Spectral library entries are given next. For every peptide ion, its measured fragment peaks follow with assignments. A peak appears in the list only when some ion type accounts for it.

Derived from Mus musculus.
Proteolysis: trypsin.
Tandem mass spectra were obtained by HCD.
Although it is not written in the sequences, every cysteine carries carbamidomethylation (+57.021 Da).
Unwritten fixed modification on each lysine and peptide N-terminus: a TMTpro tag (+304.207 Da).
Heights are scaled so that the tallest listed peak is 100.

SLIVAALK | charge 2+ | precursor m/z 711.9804
305.214; 20 tag ion
364.251; 5 a1
392.246; 46 b1
451.320; 78 y1
477.336; 6 a2
487.320; 6 b2-H2O
505.330; 53 b2
564.404; 44 y2
590.419; 17 a3
618.414; 100 b3
635.441; 54 y3
689.486; 5 a4
702.975; 18 precursor-H2O++
706.477; 76 y4
717.482; 82 b4
788.519; 66 b5
805.546; 78 y5
859.557; 73 b6
918.630; 31 y6
972.639; 41 b7
1031.714; 25 y7
How sure: near certain

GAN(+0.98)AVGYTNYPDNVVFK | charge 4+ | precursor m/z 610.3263
120.081; 28 immonium F
136.076; 58 immonium Y
193.097; 7 internal GY-CO
213.087; 9 internal PD
216.098; 6 internal TN
221.092; 3 internal GY
250.119; 3 internal NY-CO
265.118; 2 internal YT
278.113; 2 internal NY
299.698; 7 y2++
304.129; 4 internal GYT-H2O
305.214; 4 tag ion
322.140; 3 internal GYT
327.130; 28 internal PDN
362.236; 3 b1
379.161; 4 internal YTN
426.198; 15 internal PDNV
433.273; 10 b2
451.320; 48 y1
490.194; 4 internal NYPD
525.267; 2 internal PDNVV
548.301; 38 b3
591.343; 5 a4
598.389; 100 y2
619.338; 81 b4
690.411; 4 a5
697.458; 37 y3
718.406; 32 b5
775.428; 38 b6
796.525; 3 y4
910.496; 3 a7
938.492; 10 b7
1021.531; 2 b8-H2O
1039.542; 4 b8
1122.650; 6 y7
1153.582; 9 b9
1288.653; 3 a10
1298.636; 3 b10-H2O
1316.647; 9 b10
How sure: near certain